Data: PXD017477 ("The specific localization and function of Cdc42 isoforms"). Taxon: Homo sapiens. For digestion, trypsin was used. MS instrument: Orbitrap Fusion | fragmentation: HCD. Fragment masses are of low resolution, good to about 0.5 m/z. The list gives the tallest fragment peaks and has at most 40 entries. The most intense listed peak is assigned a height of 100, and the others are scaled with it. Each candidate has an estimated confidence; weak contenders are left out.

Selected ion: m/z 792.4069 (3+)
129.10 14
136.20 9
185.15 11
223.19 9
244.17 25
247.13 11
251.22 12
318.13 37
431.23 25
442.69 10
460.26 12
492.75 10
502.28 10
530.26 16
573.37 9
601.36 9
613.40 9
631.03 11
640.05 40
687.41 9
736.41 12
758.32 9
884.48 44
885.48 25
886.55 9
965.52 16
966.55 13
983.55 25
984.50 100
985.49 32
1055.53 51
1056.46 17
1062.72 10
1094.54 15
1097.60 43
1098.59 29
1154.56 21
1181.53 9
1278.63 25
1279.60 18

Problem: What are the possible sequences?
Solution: ITRIEVGDVNPSETQYISEPK
Posterior probability: 99%
Runners-up: none

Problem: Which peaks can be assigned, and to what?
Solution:
129.10	y1-H2O
136.20	Imm-Y
244.17	y2
442.69	b8++
460.26	y4
492.75	b9++
573.37	y5
613.40	b5
631.03	y11-H2O++
640.05	y11++
736.41	y6
884.48	b8
885.48	b8 iso1
965.52	y8
983.55	b9
1094.54	y9
1097.60	b10
1098.59	b10 iso1
1181.53	y10
1278.63	y11
1279.60	y11 iso1

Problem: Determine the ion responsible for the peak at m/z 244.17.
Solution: m/z 244.17 is y2: the last 2 residues (PK), charge 1+.

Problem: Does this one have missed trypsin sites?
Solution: n = 1; after R3.